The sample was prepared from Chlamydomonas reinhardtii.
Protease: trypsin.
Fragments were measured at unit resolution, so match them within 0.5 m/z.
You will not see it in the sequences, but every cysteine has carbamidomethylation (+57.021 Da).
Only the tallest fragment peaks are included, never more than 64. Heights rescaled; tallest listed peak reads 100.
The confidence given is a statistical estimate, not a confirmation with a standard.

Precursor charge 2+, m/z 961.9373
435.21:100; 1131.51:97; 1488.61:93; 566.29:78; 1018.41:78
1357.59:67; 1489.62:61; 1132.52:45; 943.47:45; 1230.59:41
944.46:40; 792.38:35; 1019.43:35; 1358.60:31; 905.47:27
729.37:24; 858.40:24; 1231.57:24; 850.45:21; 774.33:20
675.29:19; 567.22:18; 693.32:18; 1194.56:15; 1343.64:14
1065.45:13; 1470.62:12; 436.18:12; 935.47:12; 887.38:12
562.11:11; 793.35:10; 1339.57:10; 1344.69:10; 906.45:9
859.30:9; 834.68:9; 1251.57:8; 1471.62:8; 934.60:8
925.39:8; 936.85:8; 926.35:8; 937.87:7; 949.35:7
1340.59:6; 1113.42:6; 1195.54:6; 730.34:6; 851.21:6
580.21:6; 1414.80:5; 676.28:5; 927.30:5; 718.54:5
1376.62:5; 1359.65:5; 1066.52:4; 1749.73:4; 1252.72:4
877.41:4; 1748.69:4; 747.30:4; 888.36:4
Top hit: SYEEALVLCEYMPYR
Assignment confidence: near certain, 99%
Mass error: +0.5 ppm
Share of listed intensity explained: 83%
Bond coverage: 10 of 14
From protein: Large ribosomal subunit protein uL22c (ERY2, Q84U21)
Neutral mass: 1921.860 Da
Residues whose order the peaks leave open: S1-E4, P13-Y14
Assigned peaks: 435.21 y3, 1131.51 y8, 1488.61 b12, 566.29 y4, 1018.41 y7, 1357.59 b11, 1489.62 b12+i, 1132.52 y8+i, 1230.59 y9, 792.38 b7, 1019.43 y7+i, 1358.60 b11+i, 905.47 b8, 729.37 y5, 858.40 y6, 1231.57 y9+i, 774.33 b7-H2O, 675.29 b6-H2O, 567.22 y4+i, 693.32 b6, 1194.56 b10, 1343.64 y10, 1065.45 b9, 1470.62 b12-H2O, 436.18 y3+i, 887.38 b8-H2O, 562.11 b5-H2O, 793.35 b7+i, 1339.57 b11-H2O, 1344.69 y10+i, 906.45 b8+i, 859.30 y6+i, 1471.62 b12-H2O+i, 1113.42 y8-H2O, 1195.54 b10+i, 730.34 y5+i, 580.21 b5, 1414.80 y11, 1066.52 b9+i, 1749.73 b14+i, 877.41 a8, 1748.69 b14, 888.36 b8-H2O+i